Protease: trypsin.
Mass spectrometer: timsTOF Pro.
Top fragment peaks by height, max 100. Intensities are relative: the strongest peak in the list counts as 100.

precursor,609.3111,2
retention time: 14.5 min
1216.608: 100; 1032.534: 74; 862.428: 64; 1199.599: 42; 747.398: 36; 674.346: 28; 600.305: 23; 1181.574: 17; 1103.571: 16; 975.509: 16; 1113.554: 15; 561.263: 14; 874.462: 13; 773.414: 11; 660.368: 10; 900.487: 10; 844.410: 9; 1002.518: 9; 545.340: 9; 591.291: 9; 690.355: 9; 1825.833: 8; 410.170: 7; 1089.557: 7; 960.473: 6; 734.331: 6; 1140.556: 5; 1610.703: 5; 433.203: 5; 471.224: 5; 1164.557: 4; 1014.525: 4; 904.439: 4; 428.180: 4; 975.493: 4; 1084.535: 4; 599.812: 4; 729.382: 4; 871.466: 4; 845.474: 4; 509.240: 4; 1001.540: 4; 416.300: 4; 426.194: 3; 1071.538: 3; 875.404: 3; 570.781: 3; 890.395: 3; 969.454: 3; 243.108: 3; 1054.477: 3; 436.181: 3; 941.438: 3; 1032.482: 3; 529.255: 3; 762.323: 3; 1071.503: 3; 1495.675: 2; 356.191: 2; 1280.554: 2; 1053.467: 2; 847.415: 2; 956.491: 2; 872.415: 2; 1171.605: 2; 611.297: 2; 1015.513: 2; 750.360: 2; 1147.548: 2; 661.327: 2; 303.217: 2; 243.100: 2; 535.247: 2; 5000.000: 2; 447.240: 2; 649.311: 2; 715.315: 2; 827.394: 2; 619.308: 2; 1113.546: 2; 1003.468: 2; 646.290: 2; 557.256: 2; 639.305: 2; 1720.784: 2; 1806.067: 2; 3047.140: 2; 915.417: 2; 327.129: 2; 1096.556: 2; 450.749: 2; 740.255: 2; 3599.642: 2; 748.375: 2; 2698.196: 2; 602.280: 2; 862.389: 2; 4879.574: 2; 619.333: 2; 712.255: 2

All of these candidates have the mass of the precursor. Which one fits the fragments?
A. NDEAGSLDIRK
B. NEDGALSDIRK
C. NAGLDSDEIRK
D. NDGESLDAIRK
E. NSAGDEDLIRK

C: NAGLDSDEIRK.

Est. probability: 99%
Assigned peaks: b3 = 243.11; y2 = 303.22; b4 = 356.19; y3 = 416.30; b5 = 471.22; y4 = 545.34; precursor-H2O++ = 600.31; y5 = 660.37; y6-H2O = 729.38; y6 = 747.40; y7-H2O = 844.41; y7 = 862.43; b9 = 915.42; y8 = 975.51; y9-H2O = 1014.53; y9-NH3 = 1015.51; y9 = 1032.53; b10-NH3 = 1054.48; b10 = 1071.50; y10 = 1103.57